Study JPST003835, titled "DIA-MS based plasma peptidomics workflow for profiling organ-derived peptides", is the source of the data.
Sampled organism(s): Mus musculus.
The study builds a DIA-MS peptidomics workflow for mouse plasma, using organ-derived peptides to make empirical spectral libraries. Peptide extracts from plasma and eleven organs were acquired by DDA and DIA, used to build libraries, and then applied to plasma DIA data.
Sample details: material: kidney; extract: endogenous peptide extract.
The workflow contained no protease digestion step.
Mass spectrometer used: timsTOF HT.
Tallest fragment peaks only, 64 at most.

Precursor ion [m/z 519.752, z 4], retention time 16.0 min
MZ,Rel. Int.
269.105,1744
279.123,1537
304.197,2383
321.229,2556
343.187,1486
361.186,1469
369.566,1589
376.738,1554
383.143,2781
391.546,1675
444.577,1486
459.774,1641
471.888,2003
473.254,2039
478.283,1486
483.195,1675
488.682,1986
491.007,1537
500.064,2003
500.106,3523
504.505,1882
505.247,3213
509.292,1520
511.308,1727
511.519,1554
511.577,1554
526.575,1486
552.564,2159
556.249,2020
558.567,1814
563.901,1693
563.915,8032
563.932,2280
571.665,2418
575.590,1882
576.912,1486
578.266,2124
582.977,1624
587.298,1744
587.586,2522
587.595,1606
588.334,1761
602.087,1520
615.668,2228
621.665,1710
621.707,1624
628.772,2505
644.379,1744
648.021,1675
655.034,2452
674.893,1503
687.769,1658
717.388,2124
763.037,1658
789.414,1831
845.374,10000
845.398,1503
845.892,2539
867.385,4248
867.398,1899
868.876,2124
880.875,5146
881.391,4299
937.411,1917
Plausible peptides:
- NHMHHEDQQVRYNALLA (prob. 90%)
Molecular formula: C88H134N30O27S
Calculated monoisotopic mass: 2074.9755 Da
Matched intensity: 23%
Cleavages seen: 6 of 16
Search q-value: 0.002
Source protein: V-type proton ATPase subunit H (Atp6v1h, Q8BVE3)
Protein positions: 439-455
Species: Mus musculus
Precursor neutral mass: 2074.979 Da
Residues whose order the peaks leave open: N1-M3, H4-D7, Q8-V10, R11-N13, L16-A17
Explained peaks: 588.334 -> y10(2+), 383.143 -> b3, 628.772 -> b10(2+), 845.374 -> b13(2+), 563.915 -> b13(3+), 880.875 -> b14(2+), 587.595 -> b14(3+), 937.411 -> b15(2+)